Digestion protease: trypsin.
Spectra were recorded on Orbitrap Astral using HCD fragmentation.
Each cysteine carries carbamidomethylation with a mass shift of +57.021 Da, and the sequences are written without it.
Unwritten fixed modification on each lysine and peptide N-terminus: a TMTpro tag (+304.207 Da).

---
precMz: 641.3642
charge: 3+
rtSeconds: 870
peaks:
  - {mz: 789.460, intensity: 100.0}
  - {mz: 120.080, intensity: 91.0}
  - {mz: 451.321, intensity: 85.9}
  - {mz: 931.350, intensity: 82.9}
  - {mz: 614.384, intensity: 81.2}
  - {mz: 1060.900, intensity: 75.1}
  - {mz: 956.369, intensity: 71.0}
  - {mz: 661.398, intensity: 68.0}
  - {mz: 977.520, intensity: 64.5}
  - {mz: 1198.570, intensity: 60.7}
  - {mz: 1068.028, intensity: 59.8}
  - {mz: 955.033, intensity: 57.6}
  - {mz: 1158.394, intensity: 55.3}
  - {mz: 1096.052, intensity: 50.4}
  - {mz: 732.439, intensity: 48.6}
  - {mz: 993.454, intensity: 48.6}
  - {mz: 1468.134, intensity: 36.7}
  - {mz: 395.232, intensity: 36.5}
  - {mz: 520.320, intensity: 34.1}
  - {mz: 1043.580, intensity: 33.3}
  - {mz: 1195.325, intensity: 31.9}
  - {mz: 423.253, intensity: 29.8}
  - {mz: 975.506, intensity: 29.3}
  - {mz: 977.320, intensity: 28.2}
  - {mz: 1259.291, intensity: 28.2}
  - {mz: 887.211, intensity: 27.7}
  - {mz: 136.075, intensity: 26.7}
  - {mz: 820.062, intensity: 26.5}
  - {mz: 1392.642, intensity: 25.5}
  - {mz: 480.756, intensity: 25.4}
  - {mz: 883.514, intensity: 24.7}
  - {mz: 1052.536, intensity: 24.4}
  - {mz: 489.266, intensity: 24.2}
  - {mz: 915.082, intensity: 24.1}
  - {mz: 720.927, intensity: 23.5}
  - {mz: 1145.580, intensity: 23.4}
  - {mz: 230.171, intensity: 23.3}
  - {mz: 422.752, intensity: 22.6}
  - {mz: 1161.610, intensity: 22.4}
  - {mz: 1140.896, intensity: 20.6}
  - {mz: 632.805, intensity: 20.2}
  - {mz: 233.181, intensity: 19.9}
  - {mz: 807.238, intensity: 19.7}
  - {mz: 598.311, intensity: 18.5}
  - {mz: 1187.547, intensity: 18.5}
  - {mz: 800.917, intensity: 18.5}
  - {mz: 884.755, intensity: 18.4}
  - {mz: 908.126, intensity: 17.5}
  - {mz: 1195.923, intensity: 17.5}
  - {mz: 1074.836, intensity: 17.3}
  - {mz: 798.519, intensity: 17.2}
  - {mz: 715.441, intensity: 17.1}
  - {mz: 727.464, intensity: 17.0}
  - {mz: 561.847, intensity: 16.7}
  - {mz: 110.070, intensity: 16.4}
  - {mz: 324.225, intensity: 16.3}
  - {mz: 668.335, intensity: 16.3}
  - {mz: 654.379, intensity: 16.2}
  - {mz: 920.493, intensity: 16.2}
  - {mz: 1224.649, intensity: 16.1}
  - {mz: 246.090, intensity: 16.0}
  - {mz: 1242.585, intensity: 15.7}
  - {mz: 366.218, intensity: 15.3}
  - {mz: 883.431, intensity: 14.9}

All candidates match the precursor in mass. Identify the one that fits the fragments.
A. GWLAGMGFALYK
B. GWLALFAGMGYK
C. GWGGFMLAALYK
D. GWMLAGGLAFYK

A fits best. Per candidate, the matched b and y ions number 9 for A, 4 for B, 4 for C and 4 for D.

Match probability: 0.99
Matched peaks:
451.321: y1
614.384: y2
727.464: y3
798.519: y4
661.398: b3
732.439: b4
789.460: b5
920.493: b6
977.520: b7
520.320: a2
246.090: internal GMG
120.080: imm. F
136.075: imm. Y